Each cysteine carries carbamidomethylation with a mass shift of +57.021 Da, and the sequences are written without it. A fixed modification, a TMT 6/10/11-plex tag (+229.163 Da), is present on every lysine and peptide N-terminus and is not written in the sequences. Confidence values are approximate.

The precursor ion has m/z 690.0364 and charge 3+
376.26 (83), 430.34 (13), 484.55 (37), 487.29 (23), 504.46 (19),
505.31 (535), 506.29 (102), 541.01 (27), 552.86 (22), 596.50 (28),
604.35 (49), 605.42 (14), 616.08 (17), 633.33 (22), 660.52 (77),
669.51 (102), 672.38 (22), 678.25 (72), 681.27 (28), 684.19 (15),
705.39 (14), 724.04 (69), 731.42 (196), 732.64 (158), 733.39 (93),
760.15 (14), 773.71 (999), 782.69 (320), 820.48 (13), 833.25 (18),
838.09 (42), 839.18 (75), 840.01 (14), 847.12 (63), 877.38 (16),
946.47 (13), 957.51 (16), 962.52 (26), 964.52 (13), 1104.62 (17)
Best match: TFGPVPEFSGDTVEK
Estimated probability: 0.99
Chemical formula: C89[13C]8H148N18[15N]2O29
Monoisotopic mass: 2067.0930 Da
Error: -2.7 ppm
Bonds covered: 7 of 14
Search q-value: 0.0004
Protein match: Lambda-crystallin homolog (Cryl1, Q811X6)
Matched peaks:
376.26 (83) = y1, 430.34 (13) = ?, 484.55 (37) = ?, 487.29 (23) = y2-18, 504.46 (19) = ?,
505.31 (535) = y2, 506.29 (102) = y2 iso1, 541.01 (27) = ?, 552.86 (22) = b8(2+), 596.50 (28) = b9(2+),
604.35 (49) = y3, 605.42 (14) = y3 iso1, 616.08 (17) = ?, 633.33 (22) = ?, 660.52 (77) = y10-18(2+),
669.51 (102) = y10(2+), 672.38 (22) = ?, 678.25 (72) = ?, 681.27 (28) = ?, 684.19 (15) = ?,
705.39 (14) = ?, 724.04 (69) = b12-18(2+), 731.42 (196) = b5, 732.64 (158) = ?, 733.39 (93) = ?,
760.15 (14) = ?, 773.71 (999) = b13-18(2+), 782.69 (320) = b13(2+), 820.48 (13) = ?, 833.25 (18) = ?,
838.09 (42) = b14-18(2+), 839.18 (75) = ?, 840.01 (14) = ?, 847.12 (63) = b14(2+), 877.38 (16) = ?,
946.47 (13) = ?, 957.51 (16) = b7, 962.52 (26) = ?, 964.52 (13) = y7, 1104.62 (17) = b8

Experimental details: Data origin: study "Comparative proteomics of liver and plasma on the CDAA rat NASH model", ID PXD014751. The specimen is from Rattus norvegicus. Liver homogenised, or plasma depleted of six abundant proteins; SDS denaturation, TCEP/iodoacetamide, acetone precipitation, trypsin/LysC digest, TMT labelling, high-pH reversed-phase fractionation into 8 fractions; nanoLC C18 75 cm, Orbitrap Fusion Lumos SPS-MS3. Experimental condition: strain: Han Wistar (RjHan:WI); time: 12 weeks on diet; diet: CDAA and CSAA animals mixed in one TMT plex. Digestion was done with trypsin. Instrument: Orbitrap Fusion Lumos; fragmentation: CID. The fragment scans are low resolution (about ±0.5 m/z).